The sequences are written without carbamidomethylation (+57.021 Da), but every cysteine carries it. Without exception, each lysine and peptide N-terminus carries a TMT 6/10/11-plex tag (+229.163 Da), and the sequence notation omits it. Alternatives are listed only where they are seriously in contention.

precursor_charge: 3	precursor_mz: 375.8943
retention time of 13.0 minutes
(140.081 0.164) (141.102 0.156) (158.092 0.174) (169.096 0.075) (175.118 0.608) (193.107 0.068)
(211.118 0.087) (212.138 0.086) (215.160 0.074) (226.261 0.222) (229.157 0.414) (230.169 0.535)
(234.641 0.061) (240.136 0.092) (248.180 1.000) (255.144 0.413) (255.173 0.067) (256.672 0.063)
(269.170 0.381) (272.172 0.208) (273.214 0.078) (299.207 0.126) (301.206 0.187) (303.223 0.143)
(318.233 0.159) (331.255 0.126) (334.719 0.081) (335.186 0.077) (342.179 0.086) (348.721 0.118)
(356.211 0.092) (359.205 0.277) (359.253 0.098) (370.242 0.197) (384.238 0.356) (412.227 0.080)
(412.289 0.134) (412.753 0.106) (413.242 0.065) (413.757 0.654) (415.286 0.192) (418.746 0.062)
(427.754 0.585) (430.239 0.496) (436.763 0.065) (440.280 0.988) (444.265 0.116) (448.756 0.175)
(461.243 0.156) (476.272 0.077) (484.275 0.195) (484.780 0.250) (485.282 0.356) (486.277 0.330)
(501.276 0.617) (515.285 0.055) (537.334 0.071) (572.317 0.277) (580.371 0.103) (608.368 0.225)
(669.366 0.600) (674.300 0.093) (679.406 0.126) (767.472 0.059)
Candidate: ARPAAASPR
Probability correct: 99%
Mods: only the fixed ones
Formula: C45[13C]4H85N16[15N]O13
Theoretical neutral mass: 1124.6617 Da
Error: -0.6 ppm
Explained intensity: 58%
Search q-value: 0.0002
From protein: LEM domain-containing protein 2 (LEMD2, Q8NC56)
Location: 76-84
Neutral mass: 1124.661 Da
Explained peaks:
y1: 175.12
y2: 272.17
y3: 359.21
y4: 430.24
y5: 501.28
y6: 572.32
y7: 669.37
y7^2: 335.19
y8^2: 413.24
b1: 301.21
b2^2: 229.16
b5^2: 348.72
b6: 767.47
b6^2: 384.24
b7^2: 427.75
y1-NH3: 158.09
y2-NH3: 255.14
y3-NH3: 342.18
y4-H2O: 412.23
b2-NH3: 440.28
b3-NH3: 537.33
b3-NH3^2: 269.17
b4-NH3: 608.37
b5-NH3: 679.41
b7-H2O^2: 418.75
a1: 273.21
int. PA-CO: 141.10
int. PA: 169.10
whole tag: 230.17

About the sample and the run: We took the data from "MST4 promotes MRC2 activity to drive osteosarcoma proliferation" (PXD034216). Organism of origin: Homo sapiens. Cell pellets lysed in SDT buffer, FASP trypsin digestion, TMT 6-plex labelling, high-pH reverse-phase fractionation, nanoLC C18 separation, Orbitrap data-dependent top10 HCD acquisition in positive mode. Experimental condition: strain: SaOS-2; material: osteosarcoma cells; tmt mix: MST4 overexpression and empty vector control, three replicates each. The proteins had been digested by trypsin. These are HCD spectra acquired on Orbitrap Fusion.